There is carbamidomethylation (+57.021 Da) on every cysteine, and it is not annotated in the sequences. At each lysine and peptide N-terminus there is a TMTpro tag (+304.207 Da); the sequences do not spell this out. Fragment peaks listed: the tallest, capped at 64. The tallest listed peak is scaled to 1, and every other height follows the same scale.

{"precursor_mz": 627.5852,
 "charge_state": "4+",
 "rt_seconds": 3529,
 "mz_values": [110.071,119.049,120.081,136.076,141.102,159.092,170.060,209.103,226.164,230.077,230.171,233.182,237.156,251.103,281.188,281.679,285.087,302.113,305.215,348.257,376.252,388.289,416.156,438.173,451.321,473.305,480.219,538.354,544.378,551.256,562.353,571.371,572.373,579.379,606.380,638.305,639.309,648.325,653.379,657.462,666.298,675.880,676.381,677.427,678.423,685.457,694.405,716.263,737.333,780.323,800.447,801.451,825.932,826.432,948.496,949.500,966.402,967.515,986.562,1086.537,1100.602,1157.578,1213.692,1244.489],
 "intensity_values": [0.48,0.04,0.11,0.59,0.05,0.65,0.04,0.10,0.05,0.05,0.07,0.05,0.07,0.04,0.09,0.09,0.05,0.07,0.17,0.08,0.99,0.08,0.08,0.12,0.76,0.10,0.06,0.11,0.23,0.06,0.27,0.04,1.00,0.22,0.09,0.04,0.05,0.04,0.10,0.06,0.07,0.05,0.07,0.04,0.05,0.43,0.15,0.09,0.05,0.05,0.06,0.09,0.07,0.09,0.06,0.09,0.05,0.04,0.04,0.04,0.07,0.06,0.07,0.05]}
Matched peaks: 451.321 = y1+ +K, 226.164 = y1++, 579.379 = y2+ +Q, 694.405 = y3+ +D, 1086.537 = y6+ +NDY, 1157.578 = y7+ +A, 376.252 = b1+ +A, 473.305 = b2+ +P, 572.373 = b3+ +V, 685.457 = b4+ +I, 986.562 = b6+ +WD, 1100.602 = b7+ +N, 1213.692 = b8+ +I, 675.880 = b9++ +H, 825.932 = b12++ +AND, 562.353 = y2-NH3+, 281.679 = y2-NH3++, 639.309 = y8-NH3++, 348.257 = a1+, 544.378 = a3+, 657.462 = a4+, 209.103 = internal HA, 230.077 = internal DN, 302.113 = internal WD, 416.156 = internal WDN, 438.173 = internal HAND, 480.219 = internal DNIH, 110.071 = imm H, 136.076 = imm Y, 159.092 = imm W, 305.215 = intact tag, 676.381 = b9++ M+1, 826.432 = b12++ M+1
Peptide call: APVIWDNIHANDYDQK
Probability: 99%
PTMs: only the fixed ones
Backbone bonds with an ion: 13 of 15
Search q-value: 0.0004
Species: Homo sapiens
Residues whose order the peaks leave open: W5-D6, N11-D12

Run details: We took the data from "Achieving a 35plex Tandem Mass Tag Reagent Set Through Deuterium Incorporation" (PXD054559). The sample under study is from Homo sapiens. Sample conditions: material: cells. Enzymatic digestion was performed using trypsin. Fragmentation mode: HCD.